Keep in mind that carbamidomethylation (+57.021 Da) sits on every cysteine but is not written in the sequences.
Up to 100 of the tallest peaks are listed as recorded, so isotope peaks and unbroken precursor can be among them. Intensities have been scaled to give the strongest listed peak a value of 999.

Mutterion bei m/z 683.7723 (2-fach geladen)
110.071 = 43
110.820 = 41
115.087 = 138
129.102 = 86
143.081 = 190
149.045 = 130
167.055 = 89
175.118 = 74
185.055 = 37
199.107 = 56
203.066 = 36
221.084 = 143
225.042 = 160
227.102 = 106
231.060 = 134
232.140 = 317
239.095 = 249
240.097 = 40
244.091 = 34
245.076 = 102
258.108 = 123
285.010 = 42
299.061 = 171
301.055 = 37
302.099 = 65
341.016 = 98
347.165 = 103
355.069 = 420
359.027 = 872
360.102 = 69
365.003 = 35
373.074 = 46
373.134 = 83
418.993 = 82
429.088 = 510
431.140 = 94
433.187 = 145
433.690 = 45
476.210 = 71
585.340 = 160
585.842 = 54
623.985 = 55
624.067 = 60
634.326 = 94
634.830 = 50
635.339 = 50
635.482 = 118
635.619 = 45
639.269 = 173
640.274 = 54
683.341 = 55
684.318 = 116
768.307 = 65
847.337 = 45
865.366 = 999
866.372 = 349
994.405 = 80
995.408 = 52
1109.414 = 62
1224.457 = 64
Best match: AADDEPEYEDGR
Posterior probability: 99%
Modifications: none
Elemental formula: C55H79N15O26
Error: -1.5 ppm
Bonds covered: 10 of 11
Neutral mass: 1365.530 Da
Residues whose order the peaks leave open: none
Peak assignments: y_1 (175.118), y_2 (232.140), y_3 (347.165), y_4 (476.210), y_5 (639.269), y_6 (768.307), y_7 (865.366), y_7²⁺ (433.187), y_8 (994.405), y_10 (1224.457), b_2 (143.081), b_3 (258.108), b_4 (373.134), a_2 (115.087), int ADD (302.099), int DDE (360.102), int ADDE (431.140), y_7²⁺ M+1 (433.690), y_5 M+1 (640.274), y_7 M+1 (866.372), y_8 M+1 (995.408)

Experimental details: Species sampled: Mus musculus. Recorded for this sample: strain: E14 mouse embryonic stem cells; material: cell lysate; genotype: stable expression of human PADI4; extract: cyclic peptide pull-down. Digestion enzyme: trypsin. Setup: Q Exactive, HCD.